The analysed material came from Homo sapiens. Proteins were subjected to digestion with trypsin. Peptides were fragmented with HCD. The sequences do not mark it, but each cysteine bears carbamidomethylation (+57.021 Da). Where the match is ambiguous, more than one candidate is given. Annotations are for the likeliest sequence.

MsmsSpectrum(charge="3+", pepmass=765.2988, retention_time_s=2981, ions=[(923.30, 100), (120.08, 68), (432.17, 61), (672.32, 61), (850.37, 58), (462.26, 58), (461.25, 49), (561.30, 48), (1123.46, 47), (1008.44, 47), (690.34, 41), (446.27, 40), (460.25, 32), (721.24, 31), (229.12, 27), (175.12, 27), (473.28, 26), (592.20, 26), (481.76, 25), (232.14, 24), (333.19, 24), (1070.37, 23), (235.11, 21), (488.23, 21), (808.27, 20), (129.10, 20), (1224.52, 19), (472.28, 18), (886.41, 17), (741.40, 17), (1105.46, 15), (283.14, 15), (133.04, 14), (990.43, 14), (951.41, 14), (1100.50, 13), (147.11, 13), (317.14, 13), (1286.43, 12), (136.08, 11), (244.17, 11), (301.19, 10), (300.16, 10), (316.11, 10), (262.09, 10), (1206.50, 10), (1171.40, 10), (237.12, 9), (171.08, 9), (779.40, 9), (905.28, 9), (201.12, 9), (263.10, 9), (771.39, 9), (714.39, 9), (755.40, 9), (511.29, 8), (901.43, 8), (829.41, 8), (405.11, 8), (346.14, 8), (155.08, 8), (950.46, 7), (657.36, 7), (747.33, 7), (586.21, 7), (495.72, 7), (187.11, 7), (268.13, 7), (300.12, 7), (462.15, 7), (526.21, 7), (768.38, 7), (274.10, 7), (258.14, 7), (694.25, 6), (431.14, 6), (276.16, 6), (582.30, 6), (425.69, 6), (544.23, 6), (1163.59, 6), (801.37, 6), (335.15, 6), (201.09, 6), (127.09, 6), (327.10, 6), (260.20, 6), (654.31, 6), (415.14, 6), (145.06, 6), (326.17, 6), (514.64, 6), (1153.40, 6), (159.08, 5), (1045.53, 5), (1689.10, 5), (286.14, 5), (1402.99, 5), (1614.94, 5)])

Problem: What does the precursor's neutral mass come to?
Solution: Neutral mass: 2292.875 Da; formula: (m/z − 1.00728) × 3.

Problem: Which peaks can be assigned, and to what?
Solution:
175.12 y1 +R
232.14 y2 +G
333.19 y3 +T
446.27 y4 +L
561.30 y5 +D
690.34 y6 +E
850.37 y7 +C
425.69 y7²⁺
951.41 y8 +T
1008.44 y9 +G
1123.46 y10 +D
1224.52 y11 +T
317.14 b2 +RC
432.17 b3 +N(deam)
592.20 b4 +C
721.24 b5 +E
808.27 b6 +S
923.30 b7 +D
462.15 b7²⁺
1070.37 b8 +F
1171.40 b9 +T
586.21 b9²⁺
1286.43 b10 +D
990.43 y9-H2O
495.72 y9-H2O²⁺
1105.46 y10-H2O
1206.50 y11-H2O
415.14 b3-NH3
905.28 b7-H2O
1153.40 b9-H2O
159.08 GT internal
201.12 DL-CO internal
229.12 DL internal
235.11 DF-CO internal
262.09 TC internal
263.10 DF internal
274.10 TDG internal
405.11 N(deam)CE internal
120.08 imm. F
133.04 imm. C(cam)

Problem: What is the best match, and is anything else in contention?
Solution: RCN(deam)CESDFTDGTCEDLTGR [firm, 99%]

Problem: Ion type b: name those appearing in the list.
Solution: b2, b3, b4, b5, b6, b7, b8, b9 and b10.

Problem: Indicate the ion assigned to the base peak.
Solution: Peak m/z 923.30 -> b7: the first 7 residues (RCNCESD), charge 1+.

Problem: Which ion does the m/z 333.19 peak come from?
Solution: At m/z 333.19: y3, corresponding to the last 3 residues (TGR), charge 1+.

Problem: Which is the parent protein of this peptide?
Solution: Laminin subunit alpha-5 (LAMA5, O15230), residues 428 to 446.